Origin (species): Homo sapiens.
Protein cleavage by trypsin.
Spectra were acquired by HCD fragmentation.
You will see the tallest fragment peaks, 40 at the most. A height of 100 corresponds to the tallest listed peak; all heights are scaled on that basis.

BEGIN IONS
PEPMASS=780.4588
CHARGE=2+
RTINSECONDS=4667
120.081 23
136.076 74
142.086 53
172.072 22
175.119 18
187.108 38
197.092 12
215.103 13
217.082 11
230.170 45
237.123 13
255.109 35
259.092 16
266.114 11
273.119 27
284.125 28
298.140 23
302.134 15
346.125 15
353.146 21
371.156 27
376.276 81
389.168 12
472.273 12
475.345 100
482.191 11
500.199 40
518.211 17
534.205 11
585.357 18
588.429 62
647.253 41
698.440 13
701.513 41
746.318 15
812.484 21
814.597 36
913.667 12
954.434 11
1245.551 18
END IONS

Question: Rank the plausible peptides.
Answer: [Acetyl]-ATSSEEVLLIVK[TMT6plex] - 0.99

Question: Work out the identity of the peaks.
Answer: y2 at 475.345, y1 at 376.276, y3 at 588.429, whole tag at 230.170, y4 at 701.513, b6 at 647.253, b5-H2O at 500.199, a2 at 187.108, y5 at 814.597, b3-H2O at 284.125, b4-H2O at 371.156, b5 at 518.211, int(EE) at 259.092, b7 at 746.318, b3 at 302.134, int(SEE) at 346.125, b2 at 215.103, b2-H2O at 197.092, y6 at 913.667, b4 at 389.168, int(SE) at 217.082